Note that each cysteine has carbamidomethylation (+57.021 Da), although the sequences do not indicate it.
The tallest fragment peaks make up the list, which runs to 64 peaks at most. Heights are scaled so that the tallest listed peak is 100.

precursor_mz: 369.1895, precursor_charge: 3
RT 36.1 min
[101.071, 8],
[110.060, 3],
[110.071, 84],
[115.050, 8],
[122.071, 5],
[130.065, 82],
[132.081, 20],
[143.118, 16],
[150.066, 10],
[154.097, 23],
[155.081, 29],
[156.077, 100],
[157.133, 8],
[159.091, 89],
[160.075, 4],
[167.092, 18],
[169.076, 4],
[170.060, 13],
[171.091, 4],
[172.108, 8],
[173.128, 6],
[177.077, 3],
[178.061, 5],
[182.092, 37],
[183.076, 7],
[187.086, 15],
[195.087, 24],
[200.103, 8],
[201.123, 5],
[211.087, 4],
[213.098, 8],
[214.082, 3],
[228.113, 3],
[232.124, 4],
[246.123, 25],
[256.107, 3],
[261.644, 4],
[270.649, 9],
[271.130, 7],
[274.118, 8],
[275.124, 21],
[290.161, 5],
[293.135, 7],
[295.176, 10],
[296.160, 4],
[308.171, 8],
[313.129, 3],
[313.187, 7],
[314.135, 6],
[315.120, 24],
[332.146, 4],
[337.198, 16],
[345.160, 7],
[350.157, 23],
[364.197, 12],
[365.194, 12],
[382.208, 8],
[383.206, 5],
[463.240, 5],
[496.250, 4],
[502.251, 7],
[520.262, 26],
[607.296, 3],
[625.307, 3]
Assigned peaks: {"a1": 101.07, "Imm-H": 110.07, "y1": 156.08, "Imm-W": 159.09, "internal GH-28": 167.09, "a2": 172.11, "internal LS-28": 173.13, "b2-18": 182.09, "b2-17": 183.08, "internal GH": 195.09, "b2": 200.10, "internal LS": 201.12, "y4^2": 232.12, "internal SW-28": 246.12, "internal SW-18": 256.11, "internal SW": 274.12, "y2-18": 275.12, "y2": 293.14, "b3-18": 295.18, "b3-17": 296.16, "internal LGH": 308.17, "b3": 313.19, "y3-18": 332.15, "y3": 350.16, "internal GLGH": 365.19, "b4-18": 382.21, "y4": 463.24, "y5": 520.26, "b6-18": 625.31}
Suggested sequence: QALSWGLGHH [99%]
Modifications: none
Share of listed intensity explained: 60%
Bonds covered: 7 of 9
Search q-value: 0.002
Termini: one end was not made by the enzyme

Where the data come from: The material is from Mus musculus. Sample details: strain: CD1; material: plasma; extract: heparin-bound fraction; health: normal pancreas. The sample was digested using trypsin. Recorded on Q Exactive.